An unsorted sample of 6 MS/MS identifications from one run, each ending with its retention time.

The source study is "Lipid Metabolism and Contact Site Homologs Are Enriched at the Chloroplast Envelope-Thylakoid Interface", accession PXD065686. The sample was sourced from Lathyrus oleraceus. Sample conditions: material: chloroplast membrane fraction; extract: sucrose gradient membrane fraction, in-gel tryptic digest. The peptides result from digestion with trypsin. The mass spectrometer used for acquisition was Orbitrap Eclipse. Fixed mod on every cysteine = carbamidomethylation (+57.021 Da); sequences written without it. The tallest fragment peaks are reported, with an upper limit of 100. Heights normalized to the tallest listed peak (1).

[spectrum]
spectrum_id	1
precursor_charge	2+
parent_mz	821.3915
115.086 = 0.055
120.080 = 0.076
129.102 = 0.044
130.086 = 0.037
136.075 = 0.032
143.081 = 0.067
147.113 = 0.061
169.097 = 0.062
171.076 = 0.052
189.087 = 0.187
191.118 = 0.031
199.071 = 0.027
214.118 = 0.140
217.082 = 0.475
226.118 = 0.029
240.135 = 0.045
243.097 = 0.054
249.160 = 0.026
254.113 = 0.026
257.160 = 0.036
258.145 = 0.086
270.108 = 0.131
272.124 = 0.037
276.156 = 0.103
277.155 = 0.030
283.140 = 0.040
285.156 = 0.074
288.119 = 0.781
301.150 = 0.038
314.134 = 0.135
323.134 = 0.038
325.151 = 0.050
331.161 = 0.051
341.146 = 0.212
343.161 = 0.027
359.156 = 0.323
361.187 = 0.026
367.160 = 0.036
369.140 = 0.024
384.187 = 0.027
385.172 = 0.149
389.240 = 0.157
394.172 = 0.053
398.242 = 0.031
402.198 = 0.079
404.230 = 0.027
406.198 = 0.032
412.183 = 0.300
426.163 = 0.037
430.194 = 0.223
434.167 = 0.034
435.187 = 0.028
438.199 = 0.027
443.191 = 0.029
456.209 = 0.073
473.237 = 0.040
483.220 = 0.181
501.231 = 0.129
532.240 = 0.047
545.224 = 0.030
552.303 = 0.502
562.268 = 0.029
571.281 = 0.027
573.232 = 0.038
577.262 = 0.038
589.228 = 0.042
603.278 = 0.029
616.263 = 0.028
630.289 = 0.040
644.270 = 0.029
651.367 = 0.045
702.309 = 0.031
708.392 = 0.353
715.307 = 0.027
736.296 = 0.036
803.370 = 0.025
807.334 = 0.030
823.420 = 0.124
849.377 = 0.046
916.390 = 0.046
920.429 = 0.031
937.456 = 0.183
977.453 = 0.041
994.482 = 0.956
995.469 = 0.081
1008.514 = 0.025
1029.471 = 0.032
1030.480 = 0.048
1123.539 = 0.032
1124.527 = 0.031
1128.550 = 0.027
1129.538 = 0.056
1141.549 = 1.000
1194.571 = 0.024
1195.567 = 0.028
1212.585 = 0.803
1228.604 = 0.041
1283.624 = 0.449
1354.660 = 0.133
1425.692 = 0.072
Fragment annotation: 115.09 is internal AA-CO | 120.08 is Imm-F | 129.10 is y1-H2O | 130.09 is y1-NH3 | 136.08 is Imm-Y | 143.08 is internal AA | 147.11 is y1 | 189.09 is a2 | 199.07 is b2-H2O | 214.12 is internal AAA | 217.08 is b2 | 249.16 is internal YL-CO | 254.11 is internal EAA-H2O | 258.15 is y2-H2O | 270.11 is b3-H2O | 272.12 is internal EAA | 276.16 is y2 | 277.16 is internal YL | 285.16 is internal AAAA | 288.12 is b3 | 331.16 is a4 | 341.15 is b4-H2O | 343.16 is internal EAAA | 359.16 is b4 | 361.19 is internal AAAF | 389.24 is y3 | 402.20 is a5 | 406.20 is internal YLE | 412.18 is b5-H2O | 430.19 is b5 | 434.17 is internal FGND | 435.19 is internal DGVY | 473.24 is a6 | 483.22 is b6-H2O | 501.23 is b6 | 552.30 is y4 | 562.27 is y10-H2O++ | 571.28 is y10++ | 630.29 is b7-H2O | 651.37 is y5 | 708.39 is y6 | 823.42 is y7 | 916.39 is b10-H2O | 920.43 is y8-NH3 | 937.46 is y8 | 977.45 is y9-NH3 | 994.48 is y9 | 1123.54 is y10-H2O | 1124.53 is y10-NH3 | 1141.55 is y10 | 1194.57 is y11-H2O | 1195.57 is y11-NH3 | 1212.59 is y11 | 1283.62 is y12 | 1354.66 is y13 | 1425.69 is y14
Match: SEAAAAFGNDGVYLEK
Assignment confidence: 99%
Alternative assignments: none
tR = 63.0 min

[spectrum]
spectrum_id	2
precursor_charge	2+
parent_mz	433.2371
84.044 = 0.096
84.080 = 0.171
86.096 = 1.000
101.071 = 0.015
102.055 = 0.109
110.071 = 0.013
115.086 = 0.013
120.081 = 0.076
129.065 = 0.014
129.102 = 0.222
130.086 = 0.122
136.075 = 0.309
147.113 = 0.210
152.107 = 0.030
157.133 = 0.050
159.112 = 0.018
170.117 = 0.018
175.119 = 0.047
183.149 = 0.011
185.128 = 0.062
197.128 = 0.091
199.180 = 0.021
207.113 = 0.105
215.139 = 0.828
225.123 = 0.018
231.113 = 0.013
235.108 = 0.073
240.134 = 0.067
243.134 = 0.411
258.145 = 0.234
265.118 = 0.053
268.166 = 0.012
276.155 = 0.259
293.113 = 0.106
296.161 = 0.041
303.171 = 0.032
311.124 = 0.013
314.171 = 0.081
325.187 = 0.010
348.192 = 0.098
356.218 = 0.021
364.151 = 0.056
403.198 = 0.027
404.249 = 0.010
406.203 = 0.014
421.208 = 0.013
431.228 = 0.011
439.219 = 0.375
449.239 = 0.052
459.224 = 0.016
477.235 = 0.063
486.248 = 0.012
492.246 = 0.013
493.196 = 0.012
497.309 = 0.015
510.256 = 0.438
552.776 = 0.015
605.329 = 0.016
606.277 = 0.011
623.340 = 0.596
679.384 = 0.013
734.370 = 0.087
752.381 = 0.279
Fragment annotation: 84.04 is Imm-E-H2O | 84.08 is Imm-K-NH3 | 86.10 is Imm-L/I | 102.06 is Imm-E | 129.10 is y1-H2O | 130.09 is y1-NH3 | 136.08 is Imm-Y | 147.11 is y1 | 157.13 is internal IA-CO | 185.13 is internal IA | 207.11 is internal AY-CO | 215.14 is a2 | 225.12 is b2-H2O | 235.11 is internal AY | 243.13 is b2 | 258.15 is y2-H2O | 265.12 is internal YE-CO | 276.16 is y2 | 293.11 is internal YE | 296.16 is internal EIA-H2O | 303.17 is y5-H2O++ | 314.17 is internal EIA | 348.19 is internal IAY | 356.22 is b3 | 364.15 is internal AYE | 421.21 is y3-H2O | 439.22 is y3 | 477.24 is internal EIAY | 492.25 is y4-H2O | 510.26 is y4 | 605.33 is y5-H2O | 623.34 is y5 | 734.37 is y6-H2O | 752.38 is y6
Match: LEIAYEK
Assignment confidence: 99%
Alternative assignments: none
tR = 33.5 min

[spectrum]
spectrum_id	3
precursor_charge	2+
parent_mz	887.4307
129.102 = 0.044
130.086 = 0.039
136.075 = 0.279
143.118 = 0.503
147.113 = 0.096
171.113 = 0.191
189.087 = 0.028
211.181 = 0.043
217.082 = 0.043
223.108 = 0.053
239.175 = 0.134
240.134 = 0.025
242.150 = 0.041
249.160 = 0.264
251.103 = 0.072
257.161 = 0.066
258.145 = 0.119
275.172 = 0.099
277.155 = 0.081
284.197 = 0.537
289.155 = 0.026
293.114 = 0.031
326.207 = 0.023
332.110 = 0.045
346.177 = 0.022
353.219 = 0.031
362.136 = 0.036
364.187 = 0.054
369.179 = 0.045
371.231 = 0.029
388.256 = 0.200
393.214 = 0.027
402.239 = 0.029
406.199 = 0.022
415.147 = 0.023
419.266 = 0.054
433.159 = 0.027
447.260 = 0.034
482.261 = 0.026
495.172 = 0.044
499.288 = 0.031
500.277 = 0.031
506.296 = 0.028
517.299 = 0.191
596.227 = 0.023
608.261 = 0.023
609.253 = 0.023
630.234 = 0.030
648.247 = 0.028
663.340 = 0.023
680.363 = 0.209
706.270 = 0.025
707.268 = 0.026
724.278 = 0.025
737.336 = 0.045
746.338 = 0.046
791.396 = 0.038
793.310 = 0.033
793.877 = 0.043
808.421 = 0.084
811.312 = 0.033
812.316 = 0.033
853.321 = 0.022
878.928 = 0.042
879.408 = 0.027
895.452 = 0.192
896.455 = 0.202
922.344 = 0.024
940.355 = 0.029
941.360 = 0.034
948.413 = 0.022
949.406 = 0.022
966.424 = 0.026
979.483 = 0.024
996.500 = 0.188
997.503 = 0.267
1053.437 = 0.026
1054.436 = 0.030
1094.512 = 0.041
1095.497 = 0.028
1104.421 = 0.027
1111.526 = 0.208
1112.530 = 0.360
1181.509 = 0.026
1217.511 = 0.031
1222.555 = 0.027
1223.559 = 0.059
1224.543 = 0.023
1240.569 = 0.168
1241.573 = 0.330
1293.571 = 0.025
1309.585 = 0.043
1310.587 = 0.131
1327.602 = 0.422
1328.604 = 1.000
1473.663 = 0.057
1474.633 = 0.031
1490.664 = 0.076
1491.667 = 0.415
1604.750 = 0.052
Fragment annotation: 129.10 is y1-H2O | 130.09 is y1-NH3 | 136.08 is Imm-Y | 143.12 is a2 | 147.11 is y1 | 171.11 is b2 | 189.09 is internal TS | 217.08 is internal SE | 223.11 is internal YS-CO | 242.15 is internal LQ | 249.16 is internal LY-CO | 251.10 is internal YS | 257.16 is y2-H2O | 258.15 is y2-NH3 | 275.17 is y2 | 277.16 is internal LY | 284.20 is b3 | 293.11 is internal YE | 332.11 is internal SED | 346.18 is internal LYS-H2O | 364.19 is internal LYS | 371.23 is y3-NH3 | 388.26 is y3 | 406.20 is internal YEL | 419.27 is a4 | 433.16 is internal SEDT | 447.26 is b4 | 495.17 is internal YSED | 499.29 is y4-H2O | 517.30 is y4 | 663.34 is b6 | 680.36 is y5 | 791.40 is y6-NH3 | 808.42 is y6 | 879.41 is b8 | 895.45 is y7 | 896.46 is y7 iso1 | 996.50 is y8 | 1111.53 is y9 | 1222.56 is y10-H2O | 1240.57 is y10 | 1309.59 is y11-H2O | 1327.60 is y11 | 1490.66 is y12
Match: GILYSEDTSQYELQK
Assignment confidence: 99%
Alternative assignments: none
tR = 63.8 min

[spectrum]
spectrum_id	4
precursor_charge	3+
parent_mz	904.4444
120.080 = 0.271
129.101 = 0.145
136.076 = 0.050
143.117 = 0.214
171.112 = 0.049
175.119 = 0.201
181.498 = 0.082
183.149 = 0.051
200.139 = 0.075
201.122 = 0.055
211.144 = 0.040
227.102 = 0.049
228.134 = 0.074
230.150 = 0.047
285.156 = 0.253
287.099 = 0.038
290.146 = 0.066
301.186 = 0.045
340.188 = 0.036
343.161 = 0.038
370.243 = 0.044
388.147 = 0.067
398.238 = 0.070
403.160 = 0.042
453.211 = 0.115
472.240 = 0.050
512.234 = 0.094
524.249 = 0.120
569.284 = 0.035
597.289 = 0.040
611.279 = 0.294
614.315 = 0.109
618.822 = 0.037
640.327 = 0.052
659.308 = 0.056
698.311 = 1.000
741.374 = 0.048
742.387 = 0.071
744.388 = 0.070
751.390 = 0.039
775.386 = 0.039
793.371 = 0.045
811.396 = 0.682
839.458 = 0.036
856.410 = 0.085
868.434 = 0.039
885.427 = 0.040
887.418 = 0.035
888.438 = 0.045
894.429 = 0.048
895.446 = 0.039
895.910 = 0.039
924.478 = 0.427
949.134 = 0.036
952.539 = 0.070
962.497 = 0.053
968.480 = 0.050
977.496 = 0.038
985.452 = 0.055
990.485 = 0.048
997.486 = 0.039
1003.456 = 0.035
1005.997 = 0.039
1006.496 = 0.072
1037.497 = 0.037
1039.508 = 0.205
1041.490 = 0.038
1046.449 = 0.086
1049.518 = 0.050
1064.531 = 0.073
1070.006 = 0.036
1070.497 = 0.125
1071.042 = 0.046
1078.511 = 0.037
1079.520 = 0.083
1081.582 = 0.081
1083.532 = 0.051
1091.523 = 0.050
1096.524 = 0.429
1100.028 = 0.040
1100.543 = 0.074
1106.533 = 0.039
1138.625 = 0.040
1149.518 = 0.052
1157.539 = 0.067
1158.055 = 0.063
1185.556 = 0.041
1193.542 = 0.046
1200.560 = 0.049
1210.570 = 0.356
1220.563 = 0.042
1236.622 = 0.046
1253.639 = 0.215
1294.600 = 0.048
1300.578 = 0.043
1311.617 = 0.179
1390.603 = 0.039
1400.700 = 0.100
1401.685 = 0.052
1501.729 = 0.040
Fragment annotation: 120.08 is Imm-F | 136.08 is Imm-Y | 143.12 is a2 | 171.11 is b2 | 175.12 is y1 | 183.15 is internal PI-CO | 200.14 is internal LN-CO | 201.12 is internal LS | 211.14 is internal PI | 228.13 is internal LN | 230.15 is internal TK | 285.16 is b3 | 287.10 is internal NGD | 290.15 is y2 | 340.19 is internal PIE | 343.16 is internal NLD | 370.24 is a4 | 388.15 is internal TNGD | 398.24 is b4 | 453.21 is y3 | 512.23 is internal PIEGD | 524.25 is y4 | 597.29 is b6-NH3 | 611.28 is y5 | 614.32 is b6 | 659.31 is internal PIEGDF | 698.31 is y6 | 742.39 is b14-H2O++ | 751.39 is b14++ | 793.37 is y7-H2O | 811.40 is y7 | 839.46 is b8 | 885.43 is b17-H2O++ | 894.43 is b17++ | 924.48 is y8 | 952.54 is b9 | 985.45 is y18++ | 1039.51 is y9 | 1049.52 is y19++ | 1078.51 is y10-H2O | 1079.52 is y10-NH3 | 1081.58 is b10 | 1091.52 is y20-NH3++ | 1096.52 is y10 | 1100.03 is y20++ | 1138.63 is b11 | 1157.54 is y21++ | 1193.54 is y11-NH3 | 1210.57 is y11 | 1236.62 is b12-NH3 | 1253.64 is b12 | 1294.60 is y12-NH3 | 1311.62 is y12 | 1400.70 is b13 | 1501.73 is b14
Match: GLNLDTKPIEGDFTNGDLLSSAYDR
Assignment confidence: 99%
Alternative assignments: none
tR = 88.8 min

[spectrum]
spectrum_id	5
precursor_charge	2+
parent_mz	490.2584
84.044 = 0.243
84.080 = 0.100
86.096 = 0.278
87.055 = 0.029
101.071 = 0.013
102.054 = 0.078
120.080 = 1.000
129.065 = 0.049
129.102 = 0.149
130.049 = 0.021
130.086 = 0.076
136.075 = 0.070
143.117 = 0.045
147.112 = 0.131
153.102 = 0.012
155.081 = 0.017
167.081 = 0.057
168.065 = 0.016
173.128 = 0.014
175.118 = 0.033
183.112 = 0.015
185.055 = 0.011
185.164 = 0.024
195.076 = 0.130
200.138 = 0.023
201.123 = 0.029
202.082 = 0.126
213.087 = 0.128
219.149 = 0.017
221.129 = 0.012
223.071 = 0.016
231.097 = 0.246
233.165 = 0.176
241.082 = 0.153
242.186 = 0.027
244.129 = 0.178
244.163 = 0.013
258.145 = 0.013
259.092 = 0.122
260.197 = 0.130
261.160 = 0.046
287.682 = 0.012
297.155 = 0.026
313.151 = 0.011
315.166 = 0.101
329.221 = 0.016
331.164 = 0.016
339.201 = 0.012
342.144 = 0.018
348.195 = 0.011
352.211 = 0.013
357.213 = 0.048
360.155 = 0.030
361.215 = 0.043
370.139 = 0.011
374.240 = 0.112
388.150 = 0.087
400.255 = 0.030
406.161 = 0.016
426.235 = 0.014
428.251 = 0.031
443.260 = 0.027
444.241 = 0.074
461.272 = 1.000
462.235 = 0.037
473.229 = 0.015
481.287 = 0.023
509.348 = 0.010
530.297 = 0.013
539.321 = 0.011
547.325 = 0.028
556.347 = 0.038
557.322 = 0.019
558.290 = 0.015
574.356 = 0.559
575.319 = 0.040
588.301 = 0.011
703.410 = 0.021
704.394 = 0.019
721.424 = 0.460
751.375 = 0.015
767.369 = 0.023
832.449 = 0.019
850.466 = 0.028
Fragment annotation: 84.04 is Imm-E-H2O | 84.08 is Imm-K-NH3 | 86.10 is Imm-L/I | 87.06 is Imm-N | 102.05 is a1 | 120.08 is Imm-F | 129.10 is y1-H2O | 130.09 is y1-NH3 | 147.11 is y1 | 173.13 is internal LS-CO | 183.11 is internal LS-H2O | 201.12 is internal LS | 202.08 is internal SN | 231.10 is a2 | 233.17 is internal FL-CO | 241.08 is b2-H2O | 242.19 is y2-H2O | 259.09 is b2 | 260.20 is y2 | 261.16 is internal FL | 287.68 is y5++ | 297.16 is internal LSN-H2O | 315.17 is internal LSN | 348.20 is internal FLS | 352.21 is y6-H2O++ | 357.21 is y3-NH3 | 361.22 is y6++ | 374.24 is y3 | 388.15 is b3-H2O | 406.16 is b3 | 428.25 is internal LSNL | 443.26 is y4-H2O | 444.24 is y4-NH3 | 461.27 is y4 | 462.24 is internal FLSN | 556.35 is y5-H2O | 574.36 is y5 | 703.41 is y6-H2O | 704.39 is y6-NH3 | 721.42 is y6 | 832.45 is y7-H2O | 850.47 is y7
Match: EEFLSNLK
Assignment confidence: 99%
Alternative assignments: none
tR = 52.2 min

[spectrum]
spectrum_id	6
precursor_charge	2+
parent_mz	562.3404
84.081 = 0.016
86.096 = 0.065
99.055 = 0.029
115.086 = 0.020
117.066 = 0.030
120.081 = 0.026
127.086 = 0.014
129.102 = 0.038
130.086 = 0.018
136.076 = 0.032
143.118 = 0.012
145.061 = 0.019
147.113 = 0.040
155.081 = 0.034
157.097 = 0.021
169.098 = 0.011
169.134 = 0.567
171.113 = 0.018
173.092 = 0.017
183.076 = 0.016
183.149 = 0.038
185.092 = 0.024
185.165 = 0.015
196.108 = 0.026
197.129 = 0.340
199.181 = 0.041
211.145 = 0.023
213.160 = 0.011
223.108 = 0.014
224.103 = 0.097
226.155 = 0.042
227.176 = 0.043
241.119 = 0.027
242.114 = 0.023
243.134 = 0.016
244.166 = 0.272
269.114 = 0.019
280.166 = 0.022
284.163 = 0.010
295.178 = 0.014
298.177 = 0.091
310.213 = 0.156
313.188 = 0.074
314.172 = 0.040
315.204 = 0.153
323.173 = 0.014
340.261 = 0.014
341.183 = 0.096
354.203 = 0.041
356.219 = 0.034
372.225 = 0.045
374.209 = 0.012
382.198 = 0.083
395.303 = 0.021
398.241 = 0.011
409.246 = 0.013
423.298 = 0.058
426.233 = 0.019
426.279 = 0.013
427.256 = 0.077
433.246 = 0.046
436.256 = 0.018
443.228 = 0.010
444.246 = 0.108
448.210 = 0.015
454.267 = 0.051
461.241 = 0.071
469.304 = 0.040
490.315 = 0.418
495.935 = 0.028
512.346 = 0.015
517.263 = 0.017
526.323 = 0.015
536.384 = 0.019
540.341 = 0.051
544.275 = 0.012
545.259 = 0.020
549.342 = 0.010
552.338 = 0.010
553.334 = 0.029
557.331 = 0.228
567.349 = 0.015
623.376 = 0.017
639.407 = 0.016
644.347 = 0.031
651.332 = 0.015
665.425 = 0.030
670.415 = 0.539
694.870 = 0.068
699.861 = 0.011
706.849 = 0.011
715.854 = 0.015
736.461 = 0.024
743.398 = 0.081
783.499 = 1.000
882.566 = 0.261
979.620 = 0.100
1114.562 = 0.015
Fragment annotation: 84.08 is Imm-K-NH3 | 86.10 is Imm-L/I | 117.07 is a2 | 129.10 is y1-H2O | 130.09 is y1-NH3 | 145.06 is b2 | 147.11 is y1 | 157.10 is internal SP-CO | 169.10 is internal AP | 169.13 is internal PV-CO | 185.09 is internal SP | 185.17 is internal VI-CO | 197.13 is internal PV | 199.18 is internal II-CO | 213.16 is internal VI | 224.10 is b3-H2O | 226.16 is y2-H2O | 227.18 is internal II | 242.11 is b3 | 243.13 is internal IE | 244.17 is y2 | 284.16 is internal SPV | 298.18 is y3-NH3 | 310.21 is internal PVI | 313.19 is a4 | 314.17 is internal IEA | 315.20 is y3 | 323.17 is b4-H2O | 340.26 is internal III | 341.18 is b4 | 356.22 is internal IIE | 423.30 is internal PVII | 426.23 is y4-H2O | 427.26 is internal IIEA | 436.26 is b5-H2O | 444.25 is y4 | 454.27 is b5 | 469.30 is internal IIIE | 490.32 is y9++ | 536.38 is internal PVIII | 549.34 is b6-H2O | 553.33 is prec-H2O++ | 557.33 is y5 | 567.35 is b6 | 665.43 is internal PVIIIE | 670.42 is y6 | 783.50 is y7 | 882.57 is y8 | 979.62 is y9
Match: GSPVIIIEAPK
Assignment confidence: 99%
Alternative assignments: none
tR = 62.9 min